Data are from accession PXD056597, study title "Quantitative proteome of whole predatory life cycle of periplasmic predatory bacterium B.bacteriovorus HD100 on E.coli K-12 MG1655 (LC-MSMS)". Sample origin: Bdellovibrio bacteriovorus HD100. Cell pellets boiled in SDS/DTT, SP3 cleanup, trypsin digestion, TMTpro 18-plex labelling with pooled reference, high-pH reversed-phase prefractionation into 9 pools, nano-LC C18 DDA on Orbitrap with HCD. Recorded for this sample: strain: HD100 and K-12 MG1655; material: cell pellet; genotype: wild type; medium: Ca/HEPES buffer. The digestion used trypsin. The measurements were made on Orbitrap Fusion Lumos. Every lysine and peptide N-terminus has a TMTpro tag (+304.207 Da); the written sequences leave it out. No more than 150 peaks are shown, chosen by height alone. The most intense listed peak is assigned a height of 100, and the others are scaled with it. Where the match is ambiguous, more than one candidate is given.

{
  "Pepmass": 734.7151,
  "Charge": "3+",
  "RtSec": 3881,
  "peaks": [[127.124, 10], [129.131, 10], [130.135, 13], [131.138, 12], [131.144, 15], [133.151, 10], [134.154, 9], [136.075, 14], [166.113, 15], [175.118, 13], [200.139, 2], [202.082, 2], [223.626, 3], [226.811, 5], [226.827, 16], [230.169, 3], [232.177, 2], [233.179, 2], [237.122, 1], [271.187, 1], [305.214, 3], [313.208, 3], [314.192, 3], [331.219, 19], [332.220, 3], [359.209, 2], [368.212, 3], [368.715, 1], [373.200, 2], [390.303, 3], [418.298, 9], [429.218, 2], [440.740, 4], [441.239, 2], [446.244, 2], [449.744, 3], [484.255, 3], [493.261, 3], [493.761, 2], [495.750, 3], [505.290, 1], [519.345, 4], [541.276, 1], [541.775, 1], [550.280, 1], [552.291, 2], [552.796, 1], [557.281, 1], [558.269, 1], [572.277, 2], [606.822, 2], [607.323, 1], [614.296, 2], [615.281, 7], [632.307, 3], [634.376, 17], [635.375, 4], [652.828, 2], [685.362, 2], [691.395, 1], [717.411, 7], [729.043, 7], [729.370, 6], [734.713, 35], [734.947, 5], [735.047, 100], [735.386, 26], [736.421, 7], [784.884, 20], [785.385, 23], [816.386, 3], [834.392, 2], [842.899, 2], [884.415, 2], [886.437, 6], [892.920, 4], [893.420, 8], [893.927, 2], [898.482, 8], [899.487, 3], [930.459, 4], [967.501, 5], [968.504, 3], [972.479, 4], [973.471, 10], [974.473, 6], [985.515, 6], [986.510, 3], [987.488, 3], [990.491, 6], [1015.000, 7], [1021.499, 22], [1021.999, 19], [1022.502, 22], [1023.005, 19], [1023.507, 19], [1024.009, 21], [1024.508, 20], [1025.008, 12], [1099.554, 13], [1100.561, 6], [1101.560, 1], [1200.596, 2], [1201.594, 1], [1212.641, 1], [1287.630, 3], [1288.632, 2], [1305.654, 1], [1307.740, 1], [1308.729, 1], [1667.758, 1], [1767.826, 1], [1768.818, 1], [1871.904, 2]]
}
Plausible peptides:
  ITDTYSNISSAIGEDRR, 0.99
Elemental formula: C86[13C]7H153N25[15N]2O34 | Monoisotopic mass: 2201.1249 Da | Error: -0.6 ppm | Explained intensity: 51% | Bonds covered: 12 of 16 | Protein match: Peptidase T (pepT, Q6MJ83) | Residues: 323-339 | Observed mass: 2201.123 Da | Order not fixed by the main ion series: T4-Y5, S9-A11, G13-E14
Assignments:
* 175.118 = y1
* 331.219 = y2
* 166.113 = y2²⁺
* 446.244 = y3
* 223.626 = y3²⁺
* 632.307 = y5
* 373.200 = y6²⁺
* 990.491 = y9
* 495.750 = y9²⁺
* 552.291 = y10²⁺
* 652.828 = y12²⁺
* 784.884 = y14²⁺
* 892.920 = y16²⁺
* 418.298 = b1
* 519.345 = b2
* 634.376 = b3
* 898.482 = b5
* 985.515 = b6
* 1099.554 = b7
* 1212.641 = b8
* 1871.904 = b15
* 313.208 = y2-H2O
* 314.192 = y2-NH3
* 429.218 = y3-NH3
* 557.281 = y4-H2O
* 614.296 = y5-H2O
* 615.281 = y5-NH3
* 886.437 = y8-NH3
* 972.479 = y9-H2O
* 973.471 = y9-NH3
* 1200.596 = y11-NH3
* 1287.630 = y12-NH3
* 884.415 = y16-NH3²⁺
* 717.411 = b4-H2O
* 967.501 = b6-H2O
* 390.303 = a1
* 729.043 = prec-NH3³⁺
* 734.713 = prec³⁺
* 1101.560 = prec²⁺
* 202.082 = int. SN
* 136.075 = Imm-Y
* 305.214 = whole tag
* 127.124 = reporter
* 129.131 = reporter
* 130.135 = reporter
* 131.138 = reporter
* 131.144 = reporter
* 133.151 = reporter
* 134.154 = reporter
* 332.220 = y2 13C
* 552.796 = y10²⁺ 13C
* 635.375 = b3 13C
* 785.385 = y14²⁺ 13C
* 893.420 = y16²⁺ 13C
* 893.927 = y16²⁺ 13C2
* 899.487 = b5 13C
* 968.504 = b6-H2O 13C
* 974.473 = y9-NH3 13C
* 986.510 = b6 13C
* 1100.561 = b7 13C
* 1201.594 = y11-NH3 13C
* 1288.632 = y12-NH3 13C